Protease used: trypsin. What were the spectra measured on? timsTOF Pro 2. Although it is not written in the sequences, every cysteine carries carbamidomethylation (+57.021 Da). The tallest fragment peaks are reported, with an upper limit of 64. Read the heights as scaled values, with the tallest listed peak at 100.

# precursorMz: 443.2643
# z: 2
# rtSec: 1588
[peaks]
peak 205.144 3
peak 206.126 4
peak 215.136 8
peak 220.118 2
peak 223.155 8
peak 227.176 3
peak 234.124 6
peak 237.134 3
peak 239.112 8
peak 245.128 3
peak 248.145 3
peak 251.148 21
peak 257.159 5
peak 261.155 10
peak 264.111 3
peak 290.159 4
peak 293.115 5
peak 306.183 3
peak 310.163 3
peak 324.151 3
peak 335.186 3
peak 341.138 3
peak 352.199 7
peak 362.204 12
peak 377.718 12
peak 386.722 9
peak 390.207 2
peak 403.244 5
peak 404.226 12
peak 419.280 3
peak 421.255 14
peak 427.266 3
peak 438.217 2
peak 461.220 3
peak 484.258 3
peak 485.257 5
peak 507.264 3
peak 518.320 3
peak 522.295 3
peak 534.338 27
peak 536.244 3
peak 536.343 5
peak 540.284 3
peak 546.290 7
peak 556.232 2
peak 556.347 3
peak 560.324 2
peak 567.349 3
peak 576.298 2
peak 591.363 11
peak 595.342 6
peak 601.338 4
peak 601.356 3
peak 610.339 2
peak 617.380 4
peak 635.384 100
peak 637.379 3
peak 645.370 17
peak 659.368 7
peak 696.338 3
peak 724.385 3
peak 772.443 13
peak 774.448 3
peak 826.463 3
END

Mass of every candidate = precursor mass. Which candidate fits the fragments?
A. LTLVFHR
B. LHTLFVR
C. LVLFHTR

B, which is LHTLFVR. The matched b and y ions number 3 for A, 7 for B and 2 for C.

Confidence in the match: 0.95
Assigned peaks: y3 +FVR = 421.255; y4 +L = 534.338; y5 +T = 635.384; y6 +H = 772.443; y6++ = 386.722; b2 +LH = 251.148; b3 +T = 352.199; y2-NH3 = 257.159; y3-H2O = 403.244; y3-NH3 = 404.226; y5-H2O = 617.380; y6-H2O++ = 377.718; a2 = 223.155; internal HT = 239.112; internal TLF = 362.204